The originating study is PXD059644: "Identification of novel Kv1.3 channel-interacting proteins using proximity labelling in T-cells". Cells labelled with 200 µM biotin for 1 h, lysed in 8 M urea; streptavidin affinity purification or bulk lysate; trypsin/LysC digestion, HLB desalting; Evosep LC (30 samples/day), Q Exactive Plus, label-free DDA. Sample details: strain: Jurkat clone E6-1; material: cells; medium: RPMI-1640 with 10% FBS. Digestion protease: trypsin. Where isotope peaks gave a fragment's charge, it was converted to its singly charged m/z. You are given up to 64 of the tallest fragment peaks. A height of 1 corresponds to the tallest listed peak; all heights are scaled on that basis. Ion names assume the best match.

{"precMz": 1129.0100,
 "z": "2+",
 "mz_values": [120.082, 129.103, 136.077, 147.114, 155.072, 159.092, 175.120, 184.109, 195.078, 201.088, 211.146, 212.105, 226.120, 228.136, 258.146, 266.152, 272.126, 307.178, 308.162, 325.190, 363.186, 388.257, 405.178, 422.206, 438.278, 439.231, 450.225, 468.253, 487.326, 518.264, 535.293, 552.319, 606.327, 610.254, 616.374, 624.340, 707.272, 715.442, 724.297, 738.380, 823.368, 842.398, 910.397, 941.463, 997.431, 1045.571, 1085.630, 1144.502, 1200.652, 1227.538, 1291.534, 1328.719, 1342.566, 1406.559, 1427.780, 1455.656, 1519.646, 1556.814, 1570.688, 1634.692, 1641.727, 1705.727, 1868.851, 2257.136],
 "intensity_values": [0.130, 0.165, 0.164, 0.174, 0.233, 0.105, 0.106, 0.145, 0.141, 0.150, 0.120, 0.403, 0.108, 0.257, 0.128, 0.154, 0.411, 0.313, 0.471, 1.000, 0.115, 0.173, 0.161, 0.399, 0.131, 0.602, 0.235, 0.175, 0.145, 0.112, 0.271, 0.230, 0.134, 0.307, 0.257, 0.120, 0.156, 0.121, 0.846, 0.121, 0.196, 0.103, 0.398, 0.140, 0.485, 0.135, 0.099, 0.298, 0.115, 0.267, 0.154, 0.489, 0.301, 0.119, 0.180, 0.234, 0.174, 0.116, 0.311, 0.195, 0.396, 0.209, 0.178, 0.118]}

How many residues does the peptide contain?
20 residues long.

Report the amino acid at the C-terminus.
Lysine, i.e. K.

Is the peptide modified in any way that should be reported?
Yep: oxidation on M10 and carbamidomethylation on C16.

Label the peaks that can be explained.
b(3)	325.190
y(6)	724.297
b(4)	439.231
y(9)	997.431
b(3)-NH3	308.162
b(2)	212.105
b(4)-NH3	422.206
y(8)	910.397
b(3)-H2O	307.178
y(14)-CH4SO	1570.688
y(5)	610.254
y(12)-CH4SO	1342.566
y(10)	1144.502
b(5)-NH3	535.293
y(11)-CH4SO	1227.538
int LN	228.136
y(4)	450.225
y(13)-CH4SO	1455.656
b(5)	552.319
y(15)	1705.727
y(7)	823.368
y(14)	1634.692
y(17)-CH4SO	1868.851
y(13)	1519.646
y(1)	147.114
y(1)-H2O	129.103
y(6)-NH3	707.272
y(11)	1291.534
a(2)	184.109
b(2)-NH3	195.078
b(6)-NH3	606.327
Imm-F	120.082
y(2)-H2O	258.146
b(7)	738.380
int PLNLAD	624.340
int PL	211.146
y(12)	1406.559
y(3)	363.186

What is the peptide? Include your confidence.
NPLNLADLDM[Oxidation]FSSVNC[Carbamidomethyl]SSEK
Estimated probability: 99%

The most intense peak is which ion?
The ion b(3) accounts for m/z 325.190: the first 3 residues (NPL), charge 1+.

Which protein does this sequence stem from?
Synergin gamma (SYNRG, Q9UMZ2), residues 610 to 629.

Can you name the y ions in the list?
y1, y3, y4, y5, y6, y7, y8, y9, y10, y11, y12, y13, y14 and y15.